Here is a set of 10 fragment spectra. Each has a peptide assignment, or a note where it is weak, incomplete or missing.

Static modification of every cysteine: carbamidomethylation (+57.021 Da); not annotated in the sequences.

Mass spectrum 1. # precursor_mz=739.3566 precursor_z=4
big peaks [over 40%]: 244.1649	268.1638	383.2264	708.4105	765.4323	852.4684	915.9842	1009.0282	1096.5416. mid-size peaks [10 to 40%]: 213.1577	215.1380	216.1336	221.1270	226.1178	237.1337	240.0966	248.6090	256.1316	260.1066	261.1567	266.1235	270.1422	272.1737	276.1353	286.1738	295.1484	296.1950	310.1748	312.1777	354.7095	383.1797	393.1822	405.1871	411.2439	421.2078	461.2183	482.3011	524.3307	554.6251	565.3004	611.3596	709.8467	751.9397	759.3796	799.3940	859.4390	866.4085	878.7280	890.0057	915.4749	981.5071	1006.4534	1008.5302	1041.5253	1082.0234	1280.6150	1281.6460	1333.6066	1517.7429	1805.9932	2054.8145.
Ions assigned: 708.4105: y6 | 852.4684: y8 | 383.2264: y7++ | 765.4323: y7 | 1096.5416: y10 | 411.2439: y3 | 981.5071: y9 | 354.7095: y6++ | 312.1777: y2 | 524.3307: y4 | 866.4085: y15++ | 611.3596: y5 | 270.1422: b3-H2O | 295.1484: y2-NH3
Rank 1: SLSTFQQMWISKQEYDESGPSIVHR selected as M+1 [0.85] / something else [0.15]

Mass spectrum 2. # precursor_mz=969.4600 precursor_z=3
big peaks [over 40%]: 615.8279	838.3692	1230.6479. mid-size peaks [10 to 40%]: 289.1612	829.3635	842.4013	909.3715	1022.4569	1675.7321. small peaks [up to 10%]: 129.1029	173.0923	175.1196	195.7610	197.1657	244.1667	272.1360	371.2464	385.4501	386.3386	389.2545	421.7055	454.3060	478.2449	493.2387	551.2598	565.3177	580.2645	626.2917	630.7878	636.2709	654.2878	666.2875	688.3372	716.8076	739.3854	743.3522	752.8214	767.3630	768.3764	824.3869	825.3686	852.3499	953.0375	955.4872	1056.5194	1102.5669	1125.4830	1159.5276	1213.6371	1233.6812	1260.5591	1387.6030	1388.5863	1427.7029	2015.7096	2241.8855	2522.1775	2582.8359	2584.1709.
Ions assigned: 838.3692: y16++ | 909.3715: y8 | 289.1612: y2 | 1675.7321: y16 | 829.3635: y16-H2O++ | 1022.4569: y9 | 551.2598: y4 | 630.7878: y11++ | 580.2645: y10++ | 666.2875: y5 | 852.3499: y7 | 175.1196: y1 | 716.8076: y13++ | 1159.5276: y10 | 1260.5591: y11 | 272.1360: y2-NH3 | 1213.6371: b11-H2O | 1056.5194: b21++ | 173.0923: internal AT
Rank 1: LTIDDGIFEVKATAGDTHLGGEDFDNR [0.90]

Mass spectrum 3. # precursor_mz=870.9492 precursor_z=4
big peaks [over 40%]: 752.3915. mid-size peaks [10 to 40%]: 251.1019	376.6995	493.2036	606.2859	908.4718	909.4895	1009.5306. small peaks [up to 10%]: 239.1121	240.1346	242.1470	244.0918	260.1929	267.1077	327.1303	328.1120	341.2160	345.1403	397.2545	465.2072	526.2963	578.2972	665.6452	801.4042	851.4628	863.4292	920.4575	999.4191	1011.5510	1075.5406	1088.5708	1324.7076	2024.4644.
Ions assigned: 752.3915: y6 | 1009.5306: y9 | 606.2859: internal PEEHI | 493.2036: internal PEEH | 376.6995: y6++ | 397.2545: y3 | 244.0918: internal QD | 1324.7076: y12 | 327.1303: internal DQT-H2O | 851.4628: y7 | 345.1403: internal DQT | 526.2963: y4 | 260.1929: y2 | 242.1470: internal QL | 267.1077: internal EH | 239.1121: internal EH-CO
Rank 1: AQDQTQDTQLITVDEKLDITTLTGVPEEHIK selected as M+1 [0.90]

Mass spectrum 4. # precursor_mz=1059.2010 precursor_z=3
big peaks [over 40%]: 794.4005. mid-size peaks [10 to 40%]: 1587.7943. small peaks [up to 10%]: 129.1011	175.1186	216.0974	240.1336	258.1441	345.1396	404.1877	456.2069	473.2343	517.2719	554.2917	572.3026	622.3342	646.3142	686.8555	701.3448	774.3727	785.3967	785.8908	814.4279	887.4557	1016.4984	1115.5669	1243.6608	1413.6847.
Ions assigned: 794.4005: y13++ | 1587.7943: y13 | 1016.4984: y8 | 1115.5669: y9 | 345.1396: internal TNE | 785.8908: b14-H2O++ | 175.1186: y1 | 887.4557: y7 | 216.0974: internal TN | 622.3342: y10++ | 774.3727: y6 | 240.1336: internal EK-H2O | 686.8555: y11++ | 517.2719: y4 | 646.3142: y5 | 473.2343: internal TNEK | 785.3967: y13-H2O++ | 404.1877: y3 | 258.1441: internal EK | 1243.6608: y10
Rank 1: (+42.01)-SLADAVNQEFLTTRTNEKVELQELNDR [0.90]

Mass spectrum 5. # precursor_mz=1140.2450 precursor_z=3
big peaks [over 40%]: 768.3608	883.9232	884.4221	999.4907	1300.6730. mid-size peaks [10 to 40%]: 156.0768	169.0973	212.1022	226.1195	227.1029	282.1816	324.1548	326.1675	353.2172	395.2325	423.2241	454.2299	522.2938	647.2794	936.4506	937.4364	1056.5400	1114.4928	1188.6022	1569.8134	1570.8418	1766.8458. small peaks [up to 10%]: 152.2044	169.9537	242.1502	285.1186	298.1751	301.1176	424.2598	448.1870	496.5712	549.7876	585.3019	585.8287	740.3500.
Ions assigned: 884.4221: y8-H2O | 999.4907: y9 | 883.9232: y16++ | 1300.6730: b12 | 423.2241: internal PPEV | 1766.8458: y16 | 324.1548: internal PPE | 227.1029: internal PE | 522.2938: internal PPEVV | 156.0768: y1 | 647.2794: y5 | 212.1022: internal PN | 169.0973: internal PA | 353.2172: internal PALA | 282.1816: internal PAL | 454.2299: internal PNLE | 448.1870: y3 | 285.1186: y2
Rank 1: LIGDPNLEFVAMPALAPPEVVMDPALAAQYEH [0.60] / something else [0.40]

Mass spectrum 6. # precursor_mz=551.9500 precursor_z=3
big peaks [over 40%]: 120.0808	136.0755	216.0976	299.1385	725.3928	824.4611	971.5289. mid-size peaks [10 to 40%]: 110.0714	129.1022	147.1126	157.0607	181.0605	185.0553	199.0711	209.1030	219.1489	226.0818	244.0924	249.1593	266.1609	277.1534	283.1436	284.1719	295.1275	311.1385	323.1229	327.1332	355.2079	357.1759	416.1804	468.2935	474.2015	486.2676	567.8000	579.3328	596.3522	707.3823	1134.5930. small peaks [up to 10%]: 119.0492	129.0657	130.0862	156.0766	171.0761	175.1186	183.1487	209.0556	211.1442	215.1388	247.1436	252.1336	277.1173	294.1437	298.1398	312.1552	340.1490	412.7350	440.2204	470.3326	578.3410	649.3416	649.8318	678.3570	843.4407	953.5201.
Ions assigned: 136.0755: imm(Y) | 299.1385: internal YY-CO | 725.3928: y6 | 971.5289: y8 | 824.4611: y7 | 120.0808: imm(F) | 216.0976: a2 | 244.0924: b2 | 226.0818: b2-H2O | 249.1593: internal IY-CO | 327.1332: internal YY | 283.1436: internal YF-CO | 284.1719: y2 | 357.1759: b3 | 707.3823: y6-H2O | 266.1609: y2-H2O | 129.1022: y1-H2O | 355.2079: y3 | 277.1534: internal IY | 219.1489: internal FV-CO | 468.2935: y4 | 486.2676: y8++ | 596.3522: y5 | 567.8000: y9++ | 1134.5930: y9 | 110.0714: imm(H) | 311.1385: internal YF | 209.1030: internal AH | 147.1126: y1 | 474.2015: internal YYF | 130.0862: y1-NH3 | 412.7350: y7++ | 247.1436: internal FV | 340.1490: b3-NH3 | 953.5201: y8-H2O | 440.2204: internal IYY
Rank 1: NEIYYFVEQLAHK [0.99]

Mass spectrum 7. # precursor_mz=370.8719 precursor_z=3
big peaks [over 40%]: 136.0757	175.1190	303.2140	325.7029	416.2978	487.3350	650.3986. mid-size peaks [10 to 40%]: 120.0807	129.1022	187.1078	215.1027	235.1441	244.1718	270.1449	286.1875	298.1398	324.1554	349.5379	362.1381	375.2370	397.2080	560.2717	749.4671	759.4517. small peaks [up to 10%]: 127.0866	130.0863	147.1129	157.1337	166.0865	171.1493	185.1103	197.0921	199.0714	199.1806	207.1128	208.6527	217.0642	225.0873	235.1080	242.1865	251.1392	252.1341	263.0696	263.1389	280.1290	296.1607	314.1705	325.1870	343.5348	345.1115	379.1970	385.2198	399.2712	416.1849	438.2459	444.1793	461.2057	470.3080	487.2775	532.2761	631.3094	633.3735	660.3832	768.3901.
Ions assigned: 487.3350: y4 | 650.3986: y5 | 136.0757: imm(Y) | 416.2978: y3 | 303.2140: y2 | 325.7029: y5++ | 175.1190: y1 | 397.2080: b4-CH4SO | 298.1398: b3-CH4SO | 187.1078: internal DV-CO | 375.2370: y6++ | 349.5379: precursor-CH4SO+++ | 749.4671: y6 | 235.1441: internal VY-CO | 362.1381: b3 | 244.1718: y4++ | 215.1027: internal DV | 286.1875: y2-NH3 | 560.2717: b5-CH4SO | 207.1128: internal YA-CO | 208.6527: y3++ | 263.0696: b2 | 235.1080: internal YA | 263.1389: internal VY | 470.3080: y4-NH3 | 399.2712: y3-NH3 | 631.3094: b6-CH4SO | 199.0714: b2-CH4SO | 633.3735: y5-NH3 | 242.1865: internal LK | 461.2057: b4 | 314.1705: internal DVV
Rank 1: M(+15.99)DVVYALKR [0.99]

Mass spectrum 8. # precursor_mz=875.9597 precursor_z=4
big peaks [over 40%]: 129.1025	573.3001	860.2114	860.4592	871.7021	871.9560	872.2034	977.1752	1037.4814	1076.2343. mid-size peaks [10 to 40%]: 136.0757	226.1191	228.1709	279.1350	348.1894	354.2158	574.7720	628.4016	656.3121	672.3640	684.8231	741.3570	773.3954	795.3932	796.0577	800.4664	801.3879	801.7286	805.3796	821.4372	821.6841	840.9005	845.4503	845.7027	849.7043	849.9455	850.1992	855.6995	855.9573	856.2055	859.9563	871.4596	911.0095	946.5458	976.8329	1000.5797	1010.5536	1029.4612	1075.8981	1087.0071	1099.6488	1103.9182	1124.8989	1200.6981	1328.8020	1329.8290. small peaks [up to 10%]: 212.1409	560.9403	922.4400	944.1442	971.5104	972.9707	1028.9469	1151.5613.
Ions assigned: 871.9560: precursor-NH3++++ iso1 | 573.3001: y5 | 872.2034: precursor-NH3++++ iso2 | 871.7021: precursor-NH3++++ | 860.4592: precursor-CH4SO++++ iso2 | 860.2114: precursor-CH4SO++++ iso1 | 1037.4814: b19++ | 1076.2343: y30+++ iso1 | 977.1752: b27+++ iso1 | 805.3796: b15++ | 1200.6981: y11 | 840.9005: b16++ | 1087.0071: b20++ | 1000.5797: y9 | 801.7286: b22+++ iso1 | 859.9563: precursor-CH4SO++++ | 871.4596: precursor-H2O++++ | 354.2158: internal PQK | 348.1894: y3 | 800.4664: y7 | 976.8329: b27+++ | 1099.6488: y10 | 1124.8989: y31+++ | 741.3570: b14++ | 672.3640: y6 | 136.0757: imm(Y) | 911.0095: y16++ | 1075.8981: y30+++ | 801.3879: b22+++ | 1328.8020: y12 | 228.1709: internal VK | 574.7720: b11++ | 226.1191: internal PQ | 656.3121: b12++ | 684.8231: b13++ | 946.5458: y17++ | 1010.5536: y18++ | 972.9707: b18++ | 212.1409: b2-CH4SO | 922.4400: b17++ | 560.9403: b16+++
Rank 1: KM(+15.99)SGSGRELGEYGLQAYTEVKTVTVKVPQKNS [0.99]

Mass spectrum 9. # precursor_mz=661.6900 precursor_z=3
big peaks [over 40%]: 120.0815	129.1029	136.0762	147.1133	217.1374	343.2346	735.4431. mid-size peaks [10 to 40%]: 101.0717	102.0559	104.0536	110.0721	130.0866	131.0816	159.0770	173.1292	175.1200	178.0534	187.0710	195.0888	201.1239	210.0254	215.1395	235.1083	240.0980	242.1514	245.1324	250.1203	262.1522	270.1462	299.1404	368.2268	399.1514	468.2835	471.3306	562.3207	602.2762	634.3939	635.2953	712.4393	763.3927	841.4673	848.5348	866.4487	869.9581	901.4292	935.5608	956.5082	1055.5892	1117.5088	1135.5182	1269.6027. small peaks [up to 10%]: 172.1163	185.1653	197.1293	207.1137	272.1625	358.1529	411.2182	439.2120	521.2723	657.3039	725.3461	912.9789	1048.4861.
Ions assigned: 120.0815: imm(F) | 129.1029: y1-H2O | 136.0762: imm(Y) | 735.4431: y6 | 343.2346: y3 | 147.1133: y1 | 217.1374: a2 | 901.4292: b8 | 110.0721: imm(H) | 201.1239: internal SI | 173.1292: internal SI-CO | 935.5608: y8 | 130.0866: y1-NH3 | 102.0559: imm(E) | 634.3939: y5 | 848.5348: y7 | 1135.5182: b10 | 235.1083: internal FS | 104.0536: imm(M) | 368.2268: y6++ | 215.1395: internal IT | 187.0710: internal GE | 869.9581: y15++ | 1117.5088: b10-H2O | 245.1324: b2 | 471.3306: y4 | 159.0770: internal GE-CO | 195.0888: internal GH | 602.2762: b5 | 468.2835: y8++ | 358.1529: internal GHY | 1048.4861: b9 | 411.2182: a4 | 197.1293: internal PV | 439.2120: b4 | 207.1137: internal FS-CO
Rank 1: MIGHYLGEFSITYKPVK [0.99]

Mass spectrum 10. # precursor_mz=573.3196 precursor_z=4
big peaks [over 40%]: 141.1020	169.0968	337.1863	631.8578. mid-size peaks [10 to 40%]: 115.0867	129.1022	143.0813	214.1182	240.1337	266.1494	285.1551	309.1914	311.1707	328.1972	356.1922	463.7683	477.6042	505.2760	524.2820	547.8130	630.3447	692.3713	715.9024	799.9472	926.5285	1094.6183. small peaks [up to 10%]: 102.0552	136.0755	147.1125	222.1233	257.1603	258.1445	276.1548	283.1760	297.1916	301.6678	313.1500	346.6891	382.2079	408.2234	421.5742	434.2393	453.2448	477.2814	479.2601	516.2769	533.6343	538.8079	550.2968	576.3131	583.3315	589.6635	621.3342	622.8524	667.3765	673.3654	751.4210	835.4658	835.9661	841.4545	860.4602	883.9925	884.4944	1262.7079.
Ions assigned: 169.0968: internal AP | 141.1020: internal AP-CO | 337.1863: internal APAP | 631.8578: y12++ | 715.9024: y14++ | 214.1182: b3 | 143.0813: b2 | 285.1551: b4 | 547.8130: y10++ | 240.1337: internal AAP | 311.1707: internal AAAP | 356.1922: b5 | 524.2820: b7 | 799.9472: y16++ | 266.1494: internal PAP | 115.0867: a2 | 505.2760: internal PAPAPA | 463.7683: y8++ | 1094.6183: y10 | 692.3713: b9 | 926.5285: y8 | 129.1022: y1-H2O | 477.6042: y14+++ | 630.3447: y5 | 328.1972: a5 | 453.2448: b6 | 257.1603: a4 | 533.6343: y16+++ | 667.3765: y13++ | 421.5742: y12+++ | 276.1548: y2 | 884.4944: y18++ iso1 | 1262.7079: y12 | 883.9925: y18++ | 147.1125: y1 | 751.4210: y15++ | 583.3315: y11++ | 258.1445: y2-H2O | 621.3342: b8 | 434.2393: internal PAPAP | 102.0552: imm(E) | 297.1916: internal PAK | 860.4602: b11 | 835.9661: y17++ iso1 | 538.8079: y10-H2O++ | 622.8524: y12-H2O++ | 589.6635: y18+++ | 835.4658: y17++
Rank 1: AAAAAPAPAPAPAPAPAPAKPKEEK [0.99]

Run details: Origin (species): Homo sapiens. The data were collected using HCD fragmentation.